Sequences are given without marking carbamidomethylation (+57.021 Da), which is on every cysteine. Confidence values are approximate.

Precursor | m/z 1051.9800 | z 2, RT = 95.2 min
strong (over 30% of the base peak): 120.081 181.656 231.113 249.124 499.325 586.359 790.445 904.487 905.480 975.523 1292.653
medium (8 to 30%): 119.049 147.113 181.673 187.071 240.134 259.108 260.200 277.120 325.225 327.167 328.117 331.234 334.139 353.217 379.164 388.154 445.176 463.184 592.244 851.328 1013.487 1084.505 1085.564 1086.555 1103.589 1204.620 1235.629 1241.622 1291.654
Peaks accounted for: y1 (147.113); y2 (260.200); y3 (331.234); y5 (499.325); y6 (586.359); y8 (790.445); y9 (904.487); y10 (975.523); y11 (1103.589); y13 (1291.654); b2 (277.120); b4 (463.184); y11-18 (1085.564); y11-17 (1086.555); b2-18 (259.108); b3-18 (388.154); b4-18 (445.176); b5-18 (592.244); b8-18 (851.328); a2 (249.124); int EG (187.071); int PAA (240.134); int SPAA (327.167); int FEG (334.139); int PAAI (353.217); immonium F (120.081); y13 13C (1292.653)
Ranking:
1. EFEGFSDGMQANGFSPAAIK: 0.99
Modified residues: none
Intensity explained: 74%
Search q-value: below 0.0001
From protein: DNA polymerase III subunit alpha (dnaE1, P9WNT7)
Location: 750-769

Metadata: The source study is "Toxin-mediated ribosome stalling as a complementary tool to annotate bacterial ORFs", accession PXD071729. Sample species: Mycobacterium tuberculosis H37Rv. Enzyme used for proteolysis: trypsin. Instrument | Orbitrap Eclipse.